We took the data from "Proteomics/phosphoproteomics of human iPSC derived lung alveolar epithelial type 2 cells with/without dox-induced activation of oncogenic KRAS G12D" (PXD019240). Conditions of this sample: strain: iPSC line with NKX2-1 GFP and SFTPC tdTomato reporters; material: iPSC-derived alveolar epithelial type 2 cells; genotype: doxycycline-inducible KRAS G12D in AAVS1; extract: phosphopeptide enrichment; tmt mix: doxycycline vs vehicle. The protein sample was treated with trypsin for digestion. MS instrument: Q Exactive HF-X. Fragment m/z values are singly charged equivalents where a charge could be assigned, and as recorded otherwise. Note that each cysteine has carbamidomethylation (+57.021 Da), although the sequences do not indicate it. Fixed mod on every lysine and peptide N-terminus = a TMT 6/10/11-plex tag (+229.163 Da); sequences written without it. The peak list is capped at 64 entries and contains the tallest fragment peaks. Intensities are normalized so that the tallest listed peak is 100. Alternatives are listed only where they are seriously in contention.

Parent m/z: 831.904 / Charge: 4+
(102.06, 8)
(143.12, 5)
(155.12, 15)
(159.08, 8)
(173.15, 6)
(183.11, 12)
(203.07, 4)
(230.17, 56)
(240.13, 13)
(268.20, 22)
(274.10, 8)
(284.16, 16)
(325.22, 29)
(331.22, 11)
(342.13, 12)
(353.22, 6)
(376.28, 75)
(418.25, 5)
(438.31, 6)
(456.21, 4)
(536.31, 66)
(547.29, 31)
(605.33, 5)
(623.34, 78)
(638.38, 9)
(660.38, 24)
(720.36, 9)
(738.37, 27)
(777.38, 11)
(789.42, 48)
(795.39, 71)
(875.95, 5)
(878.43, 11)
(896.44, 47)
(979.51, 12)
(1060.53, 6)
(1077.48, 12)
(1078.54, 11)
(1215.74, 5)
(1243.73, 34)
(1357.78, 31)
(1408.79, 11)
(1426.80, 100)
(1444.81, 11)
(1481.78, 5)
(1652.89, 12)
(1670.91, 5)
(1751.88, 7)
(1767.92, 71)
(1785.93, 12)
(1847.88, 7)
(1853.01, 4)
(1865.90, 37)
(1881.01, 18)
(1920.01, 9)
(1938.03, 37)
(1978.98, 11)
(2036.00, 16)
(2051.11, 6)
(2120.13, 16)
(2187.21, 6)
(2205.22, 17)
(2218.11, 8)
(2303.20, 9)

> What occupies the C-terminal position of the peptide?
The residue is lysine (K).

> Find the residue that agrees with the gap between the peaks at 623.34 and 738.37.
The residue mass of aspartate (D) is 115.03, which matches the gap of 115.03.

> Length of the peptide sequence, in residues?
Number of residues: 23.

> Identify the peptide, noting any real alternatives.
TSEIEPKNS(ph)PEDLGLS(ph)LTGDSCK - 98%

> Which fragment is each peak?
102.06: imm(E); 159.08: int. TG; 203.07: int. DS; 230.17: cleaved tag; 274.10: int. TGD; 331.22: b1; 342.13: int. PED; 376.28: y1; 418.25: b2; 536.31: y2; 547.29: b3; 605.33: y3-H2O; 623.34: y3; 660.38: b4; 720.36: y4-H2O; 738.37: y4; 777.38: y5-H2O; 789.42: b5; 795.39: y5; 878.43: y6-H2O; 896.44: y6; 1078.54: y8-H3PO4; 1215.74: a7; 1243.73: b7; 1357.78: b8; 1426.80: b9-H3PO4; 1652.89: b11-H3PO4; 1767.92: b12-H3PO4; 1847.88: b12-H2O; 1865.90: b12; 1881.01: b13-H3PO4; 1938.03: b14-H3PO4; 1978.98: b13; 2036.00: b14; 2051.11: b15-H3PO4; 2218.11: b16-H3PO4

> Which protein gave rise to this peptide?
TP53-binding protein 1 (TP53BP1, Q12888), residues 492 to 514.

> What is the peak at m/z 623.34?
The identity of the m/z 623.34 peak is y3: the last 3 residues (SCK), charge 1+.